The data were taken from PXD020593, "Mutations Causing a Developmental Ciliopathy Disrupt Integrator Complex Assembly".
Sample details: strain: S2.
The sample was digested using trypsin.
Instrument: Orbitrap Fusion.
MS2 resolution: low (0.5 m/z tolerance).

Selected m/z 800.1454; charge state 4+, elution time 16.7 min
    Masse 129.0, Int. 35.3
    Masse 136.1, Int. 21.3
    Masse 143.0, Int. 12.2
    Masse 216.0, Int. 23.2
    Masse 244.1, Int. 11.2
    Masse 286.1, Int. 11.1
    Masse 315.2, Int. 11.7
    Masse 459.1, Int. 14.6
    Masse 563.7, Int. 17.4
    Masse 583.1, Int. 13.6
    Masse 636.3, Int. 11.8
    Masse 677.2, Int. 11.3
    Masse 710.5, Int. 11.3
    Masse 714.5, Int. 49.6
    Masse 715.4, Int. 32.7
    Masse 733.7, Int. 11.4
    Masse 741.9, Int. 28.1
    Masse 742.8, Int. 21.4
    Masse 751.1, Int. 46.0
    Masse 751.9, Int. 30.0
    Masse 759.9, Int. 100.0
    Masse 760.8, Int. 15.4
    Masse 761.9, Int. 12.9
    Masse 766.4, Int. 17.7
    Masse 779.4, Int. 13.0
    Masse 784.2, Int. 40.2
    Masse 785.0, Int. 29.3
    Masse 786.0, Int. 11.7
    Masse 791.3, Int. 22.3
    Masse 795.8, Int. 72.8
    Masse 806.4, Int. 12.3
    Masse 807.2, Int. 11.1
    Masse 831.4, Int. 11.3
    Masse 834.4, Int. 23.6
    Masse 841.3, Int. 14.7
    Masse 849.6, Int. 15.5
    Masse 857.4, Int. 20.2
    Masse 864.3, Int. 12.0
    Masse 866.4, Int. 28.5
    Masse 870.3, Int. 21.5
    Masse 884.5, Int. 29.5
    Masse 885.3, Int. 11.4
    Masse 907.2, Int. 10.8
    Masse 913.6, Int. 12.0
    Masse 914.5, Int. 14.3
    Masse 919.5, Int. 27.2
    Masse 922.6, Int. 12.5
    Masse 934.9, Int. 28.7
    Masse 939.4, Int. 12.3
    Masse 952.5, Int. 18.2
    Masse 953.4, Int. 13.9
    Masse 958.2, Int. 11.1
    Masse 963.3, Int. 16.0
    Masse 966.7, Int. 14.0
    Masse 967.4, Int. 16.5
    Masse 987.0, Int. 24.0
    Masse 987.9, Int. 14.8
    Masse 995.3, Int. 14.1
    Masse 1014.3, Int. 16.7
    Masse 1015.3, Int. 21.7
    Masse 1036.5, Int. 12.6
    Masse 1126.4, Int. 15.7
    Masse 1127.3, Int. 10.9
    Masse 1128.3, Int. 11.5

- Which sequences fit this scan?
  {"KSQVFSTASDNQHTVTIQVYEGERPM(+15.99)TK": "very high"}

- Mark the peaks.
  834.4 = y7, 963.3 = y8, 1126.4 = y9, 884.5 = y15²⁺, 841.3 = y22³⁺, 870.3 = y23³⁺, 216.0 = b2, 849.6 = b8, 766.4 = b14²⁺, 866.4 = b16²⁺, 987.0 = b18²⁺, 1036.5 = b19²⁺, 129.0 = y1-H2O, 831.4 = b8-H2O, 677.2 = b6 or y11²⁺, 784.2 = y20³⁺ or y13²⁺, 919.5 = b9-NH3 or y24³⁺, 795.8 = prec-H2O⁴⁺, 136.1 = immonium Y, 1127.3 = y9 13C